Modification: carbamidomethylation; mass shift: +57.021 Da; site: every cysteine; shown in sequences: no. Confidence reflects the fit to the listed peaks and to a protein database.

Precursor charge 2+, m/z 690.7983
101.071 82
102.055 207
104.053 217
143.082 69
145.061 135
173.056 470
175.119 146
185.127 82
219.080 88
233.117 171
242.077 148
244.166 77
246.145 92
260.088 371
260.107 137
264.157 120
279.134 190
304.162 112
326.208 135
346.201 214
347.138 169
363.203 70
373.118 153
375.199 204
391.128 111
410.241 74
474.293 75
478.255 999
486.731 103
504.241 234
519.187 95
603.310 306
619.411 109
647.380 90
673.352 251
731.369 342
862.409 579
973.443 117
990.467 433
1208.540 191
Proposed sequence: [Carbamyl]-ESMQMQVEAER (prob. 0.99)
PTMs: carbamylation on the N-terminus
Elemental formula: C53H89N17O22S2
Mass error: +0.8 ppm
Matched intensity: 65%
Bond coverage: 10 of 10
Source protein: Stomatin-like protein 2, mitochondrial (STOML2, Q9UJZ1)
Protein's organism: Homo sapiens
Neutral mass: 1379.582 Da
Peak labels: 101.071 (imm(Q)), 102.055 (imm(E)), 104.053 (imm(M)), 145.061 (a1), 173.056 (b1), 175.119 (y1), 219.080 (internal SM), 242.077 (b2-H2O), 260.088 (b2), 260.107 (internal MQ), 304.162 (y2), 347.138 (internal SMQ), 373.118 (b3-H2O), 375.199 (y3), 391.128 (b3), 486.731 (y8-H2O^2+), 504.241 (y4), 519.187 (b4), 603.310 (y5), 731.369 (y6), 862.409 (y7), 973.443 (y8-NH3), 990.467 (y8), 1208.540 (y10)

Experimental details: The sample derives from Homo sapiens. The sample: material: cells; strain: 143B.TK- and its rho0 derivative (mixed); method: SILAC labelling, Q Exactive; silac mix: rho0 cells versus parental 143B.TK- cells. Protease: trypsin. Fragmentation type: HCD.